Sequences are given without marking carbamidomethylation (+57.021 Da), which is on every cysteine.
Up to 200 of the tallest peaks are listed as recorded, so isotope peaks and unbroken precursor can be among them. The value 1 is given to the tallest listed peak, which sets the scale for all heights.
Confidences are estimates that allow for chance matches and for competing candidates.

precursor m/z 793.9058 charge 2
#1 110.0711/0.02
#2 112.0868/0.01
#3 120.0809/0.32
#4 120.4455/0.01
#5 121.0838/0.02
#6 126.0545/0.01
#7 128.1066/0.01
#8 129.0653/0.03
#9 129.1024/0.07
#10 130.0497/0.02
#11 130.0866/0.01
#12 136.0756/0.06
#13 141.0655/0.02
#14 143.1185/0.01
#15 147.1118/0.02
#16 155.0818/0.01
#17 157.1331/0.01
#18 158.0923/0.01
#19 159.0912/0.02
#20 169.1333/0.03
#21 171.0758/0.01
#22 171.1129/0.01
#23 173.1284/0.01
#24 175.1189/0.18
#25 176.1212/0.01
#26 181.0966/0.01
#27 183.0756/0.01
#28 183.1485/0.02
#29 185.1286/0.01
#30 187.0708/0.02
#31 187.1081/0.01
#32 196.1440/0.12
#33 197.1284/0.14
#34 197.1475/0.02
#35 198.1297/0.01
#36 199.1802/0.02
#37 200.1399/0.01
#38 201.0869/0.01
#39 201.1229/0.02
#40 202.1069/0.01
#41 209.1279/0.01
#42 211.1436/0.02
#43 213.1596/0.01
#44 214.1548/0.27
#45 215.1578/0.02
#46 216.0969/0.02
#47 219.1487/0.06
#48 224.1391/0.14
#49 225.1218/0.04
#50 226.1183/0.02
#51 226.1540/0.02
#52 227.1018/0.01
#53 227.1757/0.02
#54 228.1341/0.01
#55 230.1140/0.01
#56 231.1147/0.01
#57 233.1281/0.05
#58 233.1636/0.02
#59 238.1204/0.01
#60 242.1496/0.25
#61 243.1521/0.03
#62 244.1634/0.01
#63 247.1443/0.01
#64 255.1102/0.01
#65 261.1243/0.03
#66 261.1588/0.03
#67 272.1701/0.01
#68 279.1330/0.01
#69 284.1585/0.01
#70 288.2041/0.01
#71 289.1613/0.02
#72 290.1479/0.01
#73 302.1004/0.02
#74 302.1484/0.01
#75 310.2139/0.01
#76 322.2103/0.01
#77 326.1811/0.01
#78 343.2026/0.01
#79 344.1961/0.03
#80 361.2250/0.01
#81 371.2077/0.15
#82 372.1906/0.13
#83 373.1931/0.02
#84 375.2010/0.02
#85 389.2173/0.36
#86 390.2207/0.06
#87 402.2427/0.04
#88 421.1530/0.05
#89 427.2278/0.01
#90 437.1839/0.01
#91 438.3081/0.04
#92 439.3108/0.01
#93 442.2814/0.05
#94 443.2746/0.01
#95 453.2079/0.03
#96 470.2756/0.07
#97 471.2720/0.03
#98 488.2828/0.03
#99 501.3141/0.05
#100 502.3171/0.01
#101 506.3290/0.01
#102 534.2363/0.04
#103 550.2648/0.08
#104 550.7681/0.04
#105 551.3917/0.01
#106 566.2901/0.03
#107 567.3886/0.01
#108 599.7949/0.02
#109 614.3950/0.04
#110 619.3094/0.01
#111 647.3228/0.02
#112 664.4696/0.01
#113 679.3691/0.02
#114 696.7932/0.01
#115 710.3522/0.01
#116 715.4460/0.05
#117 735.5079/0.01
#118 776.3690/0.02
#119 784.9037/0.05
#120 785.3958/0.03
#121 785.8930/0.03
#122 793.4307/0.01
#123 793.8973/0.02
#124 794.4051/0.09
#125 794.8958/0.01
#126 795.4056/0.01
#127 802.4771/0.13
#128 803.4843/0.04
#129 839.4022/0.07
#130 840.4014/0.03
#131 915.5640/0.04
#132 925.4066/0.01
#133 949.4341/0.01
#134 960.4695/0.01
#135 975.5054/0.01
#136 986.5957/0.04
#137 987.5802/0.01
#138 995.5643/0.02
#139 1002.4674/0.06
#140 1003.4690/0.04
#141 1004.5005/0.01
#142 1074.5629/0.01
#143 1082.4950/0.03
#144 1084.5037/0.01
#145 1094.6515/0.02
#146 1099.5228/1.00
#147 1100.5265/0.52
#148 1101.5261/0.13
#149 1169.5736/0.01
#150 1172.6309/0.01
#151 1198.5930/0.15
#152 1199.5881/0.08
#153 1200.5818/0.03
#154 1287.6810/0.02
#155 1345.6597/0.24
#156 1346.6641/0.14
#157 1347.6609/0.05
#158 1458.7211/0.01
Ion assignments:
* 175.1189 = y1+
* 290.1479 = y2+
* 453.2079 = y3+
* 566.2901 = y4+
* 679.3691 = y5+
* 839.4022 = y6+
* 1002.4674 = y7+
* 1099.5228 = y8+
* 550.2648 = y8++
* 1198.5930 = y9+
* 599.7949 = y9++
* 1345.6597 = y10+
* 1458.7211 = y11+
* 242.1496 = b2+
* 389.2173 = b3+
* 488.2828 = b4+
* 158.0923 = y1-NH3+
* 1082.4950 = y8-NH3+
* 224.1391 = b2-H2O+
* 225.1218 = b2-NH3+
* 371.2077 = b3-H2O+
* 372.1906 = b3-NH3+
* 470.2756 = b4-H2O+
* 1004.5005 = b8-NH3+
* 214.1548 = a2+
* 361.2250 = a3+
* 784.9037 = p-H2O++
* 785.3958 = p-NH3++
* 169.1333 = VP-CO internal
* 197.1284 = VP internal
* 199.1802 = IL-CO internal
* 219.1487 = FV-CO internal
* 227.1757 = IL internal
* 233.1281 = PY-CO internal
* 233.1636 = LF-CO internal
* 247.1443 = FV internal
* 261.1243 = PY internal
* 261.1588 = LF internal
* 344.1961 = FVP internal
* 421.1530 = PYC internal
* 437.1839 = YCI internal
* 534.2363 = PYCI internal
* 647.3228 = PYCIL internal
* 112.0868 = immonium R-NH3
* 120.0809 = immonium F
* 136.0756 = immonium Y
* 121.0838 = immonium F isotope
* 176.1212 = y1+ isotope
* 198.1297 = VP internal isotope
* 215.1578 = a2+ isotope
* 243.1521 = b2+ isotope
* 373.1931 = b3-NH3+ isotope
* 390.2207 = b3+ isotope
* 550.7681 = y8++ isotope
* 785.8930 = p-NH3++ isotope
* 840.4014 = y6+ isotope
* 1003.4690 = y7+ isotope
* 1100.5265 = y8+ isotope
* 1101.5261 = y8+ 2nd isotope
* 1199.5881 = y9+ isotope
* 1200.5818 = y9+ 2nd isotope
* 1346.6641 = y10+ isotope
* 1347.6609 = y10+ 2nd isotope
Leading candidate: QLFVPYCILYDR
Estimated probability: 99%
PTMs: only the fixed ones
Calculated mass: 1585.7963 Da
Error: +0.5 ppm
Matched intensity: 75%
Bond coverage: 11 of 11
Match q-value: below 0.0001
Protein match: FAD synthase (Flad1, Q8R123)
Residues: 436-447
Taxon: Mus musculus
Precursor neutral mass: 1585.797 Da

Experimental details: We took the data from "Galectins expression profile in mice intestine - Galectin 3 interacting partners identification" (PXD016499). The origin of the sample is Mus musculus. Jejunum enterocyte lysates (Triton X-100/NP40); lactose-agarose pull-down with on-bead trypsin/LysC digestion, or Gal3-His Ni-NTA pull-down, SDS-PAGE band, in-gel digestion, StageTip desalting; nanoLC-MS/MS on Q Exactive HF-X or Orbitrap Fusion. enzyme=trypsin. Method used for fragmentation: HCD.